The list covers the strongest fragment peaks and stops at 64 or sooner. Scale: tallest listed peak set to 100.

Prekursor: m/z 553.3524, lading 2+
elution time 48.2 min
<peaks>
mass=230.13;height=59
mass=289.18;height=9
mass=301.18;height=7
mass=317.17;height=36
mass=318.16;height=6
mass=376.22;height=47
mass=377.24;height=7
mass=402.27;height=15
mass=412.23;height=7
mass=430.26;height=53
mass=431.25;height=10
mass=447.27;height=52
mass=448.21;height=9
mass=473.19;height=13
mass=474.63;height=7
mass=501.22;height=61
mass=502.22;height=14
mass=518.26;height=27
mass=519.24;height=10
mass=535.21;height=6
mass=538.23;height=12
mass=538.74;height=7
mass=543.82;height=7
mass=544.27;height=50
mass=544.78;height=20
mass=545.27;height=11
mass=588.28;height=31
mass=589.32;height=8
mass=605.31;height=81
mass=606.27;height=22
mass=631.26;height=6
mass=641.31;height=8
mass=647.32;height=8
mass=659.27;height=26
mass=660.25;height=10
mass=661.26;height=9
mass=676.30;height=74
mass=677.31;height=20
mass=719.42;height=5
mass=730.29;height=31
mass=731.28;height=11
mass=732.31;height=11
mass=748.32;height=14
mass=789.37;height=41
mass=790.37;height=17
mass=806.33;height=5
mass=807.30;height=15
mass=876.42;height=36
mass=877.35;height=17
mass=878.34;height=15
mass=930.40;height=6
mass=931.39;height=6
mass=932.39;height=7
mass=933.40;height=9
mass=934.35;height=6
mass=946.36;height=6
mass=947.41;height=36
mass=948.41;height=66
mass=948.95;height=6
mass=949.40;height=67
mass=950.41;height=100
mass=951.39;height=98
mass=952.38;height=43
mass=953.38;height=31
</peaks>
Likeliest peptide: (+229.16)-SAISAAK(+229.16) (0.35); else (+229.16)-SALSAAK(+229.16) (0.35); else (+229.16)-TGISAAK(+229.16) (0.20); else anything else (0.10)
Annotated peaks, assuming the first:
mz,ion
376.22,y1
447.27,y2
518.26,y3
605.31,y4
789.37,y6
317.17,b1
501.22,b3
588.28,b4
659.27,b5
730.29,b6
641.31,b5-H2O
289.18,a1
473.19,a3
631.26,a5
544.27,prec-H2O²⁺
377.24,y1 iso1
448.21,y2 iso1
502.22,b3 iso1
519.24,y3 iso1
589.32,b4 iso1
606.27,y4 iso1
660.25,b5 iso1
731.28,b6 iso1
790.37,y6 iso1

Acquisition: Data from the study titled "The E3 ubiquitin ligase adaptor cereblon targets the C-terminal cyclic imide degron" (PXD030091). The study's record names Homo sapiens and Bos taurus. Conditions of this sample: strain: MM.1S; material: cells. Protease for the digest: trypsin. Instrument: Orbitrap Fusion Lumos (fragmentation by CID). MS2 resolution: low (0.5 m/z tolerance).